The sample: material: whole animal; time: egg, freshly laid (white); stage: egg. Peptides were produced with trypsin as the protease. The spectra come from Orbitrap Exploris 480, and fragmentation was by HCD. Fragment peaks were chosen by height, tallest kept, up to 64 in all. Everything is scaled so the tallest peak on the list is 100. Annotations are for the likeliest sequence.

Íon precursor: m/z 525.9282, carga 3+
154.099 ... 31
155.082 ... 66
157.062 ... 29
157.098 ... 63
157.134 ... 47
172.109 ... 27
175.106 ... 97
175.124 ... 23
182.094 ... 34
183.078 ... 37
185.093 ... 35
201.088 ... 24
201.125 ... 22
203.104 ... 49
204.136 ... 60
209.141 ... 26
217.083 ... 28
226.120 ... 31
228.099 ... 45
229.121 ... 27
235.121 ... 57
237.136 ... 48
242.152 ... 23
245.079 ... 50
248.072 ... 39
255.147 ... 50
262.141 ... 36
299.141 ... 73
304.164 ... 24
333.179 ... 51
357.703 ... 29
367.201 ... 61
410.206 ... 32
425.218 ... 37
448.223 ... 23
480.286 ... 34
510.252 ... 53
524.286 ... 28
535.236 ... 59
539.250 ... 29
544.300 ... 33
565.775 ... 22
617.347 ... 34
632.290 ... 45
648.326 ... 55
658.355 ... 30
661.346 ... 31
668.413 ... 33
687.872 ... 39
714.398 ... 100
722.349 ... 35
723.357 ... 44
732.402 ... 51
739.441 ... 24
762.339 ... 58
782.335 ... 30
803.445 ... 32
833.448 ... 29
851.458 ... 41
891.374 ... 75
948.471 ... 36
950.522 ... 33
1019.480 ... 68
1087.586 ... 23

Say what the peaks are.
1019.48 (y10+) | 535.24 (y5+) | 648.33 (y6+) | 510.25 (y10++) | 333.18 (y3+) | 632.29 (y12++) | 183.08 (b2-NH3+) | 262.14 (y2+) | 948.47 (y9+) | 182.09 (b2-H2O+) | 410.21 (b4-H2O+) | 782.34 (b8-H2O+) | 539.25 (b5-H2O+) | 172.11 (a2+) | 565.78 (y11-H2O++)

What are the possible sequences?
1. QALDEAGDKLSDADK	highly likely, 90%

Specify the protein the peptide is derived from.
Heat shock protein 70 (A0A8R1WLW2), residues 549 to 563; it is shared, with other genes numbering 5.

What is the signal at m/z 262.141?
The m/z 262.141 peak is y2+, meaning the last 2 residues (DK), charge 1+.